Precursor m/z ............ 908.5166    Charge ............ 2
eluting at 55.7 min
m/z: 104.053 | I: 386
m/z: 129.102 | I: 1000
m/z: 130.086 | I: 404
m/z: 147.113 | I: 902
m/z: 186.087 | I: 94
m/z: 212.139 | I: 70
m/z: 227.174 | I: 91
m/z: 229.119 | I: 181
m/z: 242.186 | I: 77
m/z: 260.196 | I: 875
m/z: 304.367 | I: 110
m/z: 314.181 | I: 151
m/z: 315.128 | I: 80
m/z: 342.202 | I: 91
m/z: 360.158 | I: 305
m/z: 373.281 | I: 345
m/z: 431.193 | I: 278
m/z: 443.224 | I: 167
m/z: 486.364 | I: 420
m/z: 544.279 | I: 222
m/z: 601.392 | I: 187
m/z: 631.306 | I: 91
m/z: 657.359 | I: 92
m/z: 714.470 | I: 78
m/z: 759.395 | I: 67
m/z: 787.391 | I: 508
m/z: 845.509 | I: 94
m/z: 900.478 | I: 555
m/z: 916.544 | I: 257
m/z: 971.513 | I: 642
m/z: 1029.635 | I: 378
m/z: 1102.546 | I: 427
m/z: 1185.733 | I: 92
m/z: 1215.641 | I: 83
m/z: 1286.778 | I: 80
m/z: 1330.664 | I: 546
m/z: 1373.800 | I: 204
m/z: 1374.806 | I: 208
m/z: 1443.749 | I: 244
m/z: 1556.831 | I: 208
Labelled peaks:
mz,ion
147.11,y1 +K
260.20,y2 +I
373.28,y3 +L
486.36,y4 +L
601.39,y5 +D
714.47,y6 +I
845.51,y7 +M
916.54,y8 +A
1029.64,y9 +I
1185.73,y11 +GV
1286.78,y12 +T
1373.80,y13 +S
314.18,b3 +KGQ
443.22,b4 +E
631.31,b6 +ST
787.39,b8 +GV
900.48,b9 +I
971.51,b10 +A
1102.55,b11 +M
1215.64,b12 +I
1330.66,b13 +D
1443.75,b14 +L
1556.83,b15 +L
129.10,y1-H2O
130.09,y1-NH3
242.19,y2-H2O
759.40,a8
186.09,internal GQ
227.17,internal LL
229.12,internal ID
315.13,internal GQE
342.20,internal IDL
360.16,internal MID
431.19,internal AMID
104.05,imm M
1374.81,y13 isotope
Rank 1: KGQESTGVIAMIDLLIK (confidence 99%)
PTMs: none
Bond coverage: 13 of 16
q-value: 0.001
Source protein: Uncharacterized protein (PCOR1329_LOCUS66433, A0ABN9WDR3)
Termini: one end was not made by the enzyme

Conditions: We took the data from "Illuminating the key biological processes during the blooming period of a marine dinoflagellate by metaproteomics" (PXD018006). The origin of the sample is Prorocentrum donghaiense. Sample conditions: material: cells (field phytoplankton); setting: coastal sea, dinoflagellate bloom area; extract: tryptic peptides, high-pH reversed-phase fraction. Digested with trypsin. MS2 spectra: HCD, acquired on Q Exactive HF.